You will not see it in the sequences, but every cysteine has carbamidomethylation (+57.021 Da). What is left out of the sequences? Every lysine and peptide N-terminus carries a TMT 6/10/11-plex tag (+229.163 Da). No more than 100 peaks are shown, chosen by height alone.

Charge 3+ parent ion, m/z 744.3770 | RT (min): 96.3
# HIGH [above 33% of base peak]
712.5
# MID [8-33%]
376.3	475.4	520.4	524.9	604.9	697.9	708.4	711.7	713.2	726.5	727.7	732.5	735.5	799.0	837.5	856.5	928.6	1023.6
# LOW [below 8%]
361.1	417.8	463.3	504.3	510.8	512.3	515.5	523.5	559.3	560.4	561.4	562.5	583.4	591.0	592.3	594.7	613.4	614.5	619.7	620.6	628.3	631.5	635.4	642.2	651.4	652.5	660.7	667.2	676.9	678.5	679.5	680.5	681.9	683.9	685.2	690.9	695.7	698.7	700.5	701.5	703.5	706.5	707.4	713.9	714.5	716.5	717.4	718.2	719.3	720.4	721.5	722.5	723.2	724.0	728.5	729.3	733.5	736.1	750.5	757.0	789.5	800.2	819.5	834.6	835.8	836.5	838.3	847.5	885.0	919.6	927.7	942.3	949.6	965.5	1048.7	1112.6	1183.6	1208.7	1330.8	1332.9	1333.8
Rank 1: HTGPVLDVCWSDDGSK
Confidence: 0.99
Other contenders: nothing close
Mods: only the fixed ones
Molecular formula: C91[13C]8H153N23[15N]2O31S
Error: -0.1 ppm
Explained intensity: 36%
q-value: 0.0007
Termini: one end was not made by the enzyme
Residues whose order the peaks leave open: H1-V5
Peak identities: y1 376.3 | y2 463.3 | b7++ 475.4 | y3 520.4 | b8++ 524.9 | y8++ 592.3 | b9++ 604.9 | y4 635.4 | b10++ 697.9 | b5-H2O 703.5 | b5 721.5 | b11-H2O++ or y5-H2O 732.5 | y5 750.5 | b12++ 799.0 | y6-H2O 819.5 | b6 834.6 | y6 837.5 | y6 isotope 838.3 | b13++ 856.5 | b15++ 928.6 | b7 949.6 | y7 1023.6 | b8 1048.7 | y8 1183.6 | b9 1208.7

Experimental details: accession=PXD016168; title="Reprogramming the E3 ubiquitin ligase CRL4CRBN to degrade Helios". Sampled organism(s): Homo sapiens. Conditions of this sample: run type: fraction series; strain: Jurkat; material: cells; health: T-cell acute lymphoblastic leukemia cell line; time: 4 hours; tmt channels: vehicle (DMSO) x3, ALV1 1 µM, ALV2 1 µM; fraction: 14. Digestion was done with trypsin. Acquired on Orbitrap Fusion Lumos with CID. The fragment scans are low resolution (about ±0.5 m/z).